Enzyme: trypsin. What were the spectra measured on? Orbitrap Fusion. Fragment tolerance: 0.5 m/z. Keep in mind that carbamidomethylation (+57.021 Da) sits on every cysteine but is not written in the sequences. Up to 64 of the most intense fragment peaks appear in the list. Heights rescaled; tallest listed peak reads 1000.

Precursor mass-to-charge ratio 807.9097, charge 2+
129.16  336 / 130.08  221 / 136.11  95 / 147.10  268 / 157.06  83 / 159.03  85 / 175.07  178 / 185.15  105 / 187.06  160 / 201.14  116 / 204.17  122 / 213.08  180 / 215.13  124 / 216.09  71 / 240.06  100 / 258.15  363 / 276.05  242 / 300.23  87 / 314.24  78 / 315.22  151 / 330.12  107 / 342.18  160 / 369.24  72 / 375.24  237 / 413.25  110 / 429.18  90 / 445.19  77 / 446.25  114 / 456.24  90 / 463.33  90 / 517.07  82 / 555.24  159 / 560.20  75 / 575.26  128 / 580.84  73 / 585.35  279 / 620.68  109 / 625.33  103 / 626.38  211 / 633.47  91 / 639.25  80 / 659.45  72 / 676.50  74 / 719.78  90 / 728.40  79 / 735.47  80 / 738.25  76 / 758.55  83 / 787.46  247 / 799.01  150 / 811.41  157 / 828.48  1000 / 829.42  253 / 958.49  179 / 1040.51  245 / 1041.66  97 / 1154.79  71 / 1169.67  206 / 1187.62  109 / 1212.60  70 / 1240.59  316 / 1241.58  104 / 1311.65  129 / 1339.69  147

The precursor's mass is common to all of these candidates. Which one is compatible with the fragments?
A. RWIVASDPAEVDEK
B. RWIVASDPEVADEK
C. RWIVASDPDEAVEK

Choose C, RWIVASDPDEAVEK.

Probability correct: 99%
What each peak is:
- 129.16: a1
- 147.10: y1
- 159.03: Imm-W
- 258.15: y2-H2O
- 276.05: y2
- 315.22: a2
- 375.24: y3
- 429.18: y4-NH3
- 446.25: y4
- 456.24: b3
- 463.33: b8^2
- 555.24: b4
- 575.26: y5
- 585.35: b10^2
- 626.38: b5
- 787.46: y7
- 799.01: prec-H2O^2
- 811.41: b7-NH3
- 828.48: b7
- 829.42: b7 isotope
- 1040.51: b9
- 1041.66: b9 isotope
- 1169.67: b10
- 1212.60: a11
- 1240.59: b11
- 1241.58: b11 isotope
- 1311.65: a12
- 1339.69: b12